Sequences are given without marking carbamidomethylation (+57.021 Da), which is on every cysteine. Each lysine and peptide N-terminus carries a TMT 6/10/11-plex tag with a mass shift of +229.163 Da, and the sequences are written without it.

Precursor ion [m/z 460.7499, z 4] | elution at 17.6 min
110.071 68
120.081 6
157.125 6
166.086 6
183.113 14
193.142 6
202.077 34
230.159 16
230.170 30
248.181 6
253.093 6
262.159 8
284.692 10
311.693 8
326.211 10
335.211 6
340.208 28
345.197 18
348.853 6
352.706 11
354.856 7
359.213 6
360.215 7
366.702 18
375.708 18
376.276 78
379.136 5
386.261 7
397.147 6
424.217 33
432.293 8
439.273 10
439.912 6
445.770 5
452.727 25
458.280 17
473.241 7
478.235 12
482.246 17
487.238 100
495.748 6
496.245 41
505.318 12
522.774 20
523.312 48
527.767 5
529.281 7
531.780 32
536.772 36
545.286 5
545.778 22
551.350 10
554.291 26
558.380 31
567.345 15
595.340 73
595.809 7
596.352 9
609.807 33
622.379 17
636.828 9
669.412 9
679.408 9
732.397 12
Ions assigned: 376.276 y1 +K; 523.312 y2 +M[Oxidation]; 262.159 y2²⁺; 622.379 y3 +V; 311.693 y3²⁺; 345.197 b1 +D; 458.280 b2 +L; 595.340 b3 +H; 732.397 b4 +H; 366.702 b4²⁺; 424.217 b5²⁺ +N[Deamidated]; 452.727 b6²⁺ +G; 496.245 b7²⁺ +S; 545.778 b8²⁺ +V; 609.807 b9²⁺ +Q; 230.159 y2-CH4SO²⁺; 558.380 y3-CH4SO; 487.238 b7-H2O²⁺; 536.772 b8-H2O²⁺; 567.345 a3; 253.093 HN[Deamidated] internal; 397.147 HN[Deamidated]GS internal; 110.071 imm(H); 230.170 whole tag
Plausible peptides:
1) DLHHN[Deamidated]GSVQVM[Oxidation]K (99%)
Modified residues: deamidation on N5 and oxidation on M11; Monoisotopic mass: 1838.9715 Da; Matched intensity: 64%; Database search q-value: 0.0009

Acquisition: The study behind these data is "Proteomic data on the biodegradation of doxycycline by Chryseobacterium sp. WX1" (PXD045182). The sample under study is from Chryseobacterium sp. P567. The sample: strain: WX1; material: cells; time: 24 h; medium: doxycycline degradation medium. Proteins were subjected to digestion with trypsin. Mass spectrometer Orbitrap Exploris 480, fragmentation HCD.